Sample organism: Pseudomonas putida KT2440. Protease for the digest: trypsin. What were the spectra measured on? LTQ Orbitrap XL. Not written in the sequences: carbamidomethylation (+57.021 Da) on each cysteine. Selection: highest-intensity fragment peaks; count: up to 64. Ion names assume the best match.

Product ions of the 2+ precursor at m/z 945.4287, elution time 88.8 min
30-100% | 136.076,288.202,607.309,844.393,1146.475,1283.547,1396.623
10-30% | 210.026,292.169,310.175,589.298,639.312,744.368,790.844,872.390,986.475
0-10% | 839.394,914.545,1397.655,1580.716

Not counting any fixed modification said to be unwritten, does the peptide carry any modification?
No reportable modification.

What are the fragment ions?
310.175 is y2, 639.312 is y6, 839.394 is y8, 986.475 is y9, 1146.475 is y10, 1283.547 is y11, 1396.623 is y12, 844.393 is y14++, 607.309 is b5, 744.368 is b6, 790.844 is b14++, 872.390 is b15++, 589.298 is b5-H2O, 136.076 is Y immonium

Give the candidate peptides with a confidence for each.
SDYKLHCFAESGNAYK [99%]

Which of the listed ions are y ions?
y2, y6, y8, y9, y10, y11, y12 and y14.